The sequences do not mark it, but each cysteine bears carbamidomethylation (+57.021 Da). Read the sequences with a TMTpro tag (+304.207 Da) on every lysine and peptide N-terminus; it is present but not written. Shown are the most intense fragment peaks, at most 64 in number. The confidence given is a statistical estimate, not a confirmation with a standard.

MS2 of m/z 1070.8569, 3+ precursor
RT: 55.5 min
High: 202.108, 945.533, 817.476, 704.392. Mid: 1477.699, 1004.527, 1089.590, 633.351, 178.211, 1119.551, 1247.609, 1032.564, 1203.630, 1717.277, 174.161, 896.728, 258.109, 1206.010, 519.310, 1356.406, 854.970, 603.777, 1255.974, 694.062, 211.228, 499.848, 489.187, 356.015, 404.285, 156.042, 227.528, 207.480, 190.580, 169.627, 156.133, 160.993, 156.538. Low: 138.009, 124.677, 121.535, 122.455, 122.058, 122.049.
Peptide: VDNALQSGNSQESVTEQDSKDSTY
Reliability: 99%
Modified residues: only the fixed ones
Elemental formula: C120[13C]14H214N32[15N]4O54
Calculated monoisotopic mass: 3209.5457 Da
Precursor mass error: +1.0 ppm
Specificity: one end was not made by the enzyme
Residues the ladder does not order: S10-V14, T15-E16, S19-Y24
Annotation: 945.53 -> b6, 817.48 -> b5, 704.39 -> b4, 1477.70 -> y10, 1004.53 -> y6, 1089.59 -> b8, 633.35 -> b3, 1119.55 -> y7, 1247.61 -> y8, 1032.56 -> b7, 1203.63 -> b9, 258.11 -> int(QE), 519.31 -> b2, 404.29 -> b1

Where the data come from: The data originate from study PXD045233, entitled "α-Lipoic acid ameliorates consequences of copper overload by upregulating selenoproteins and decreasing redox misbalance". Sample species: Mus musculus. Proteins were digested with trypsin. Tandem mass spectra were obtained by HCD.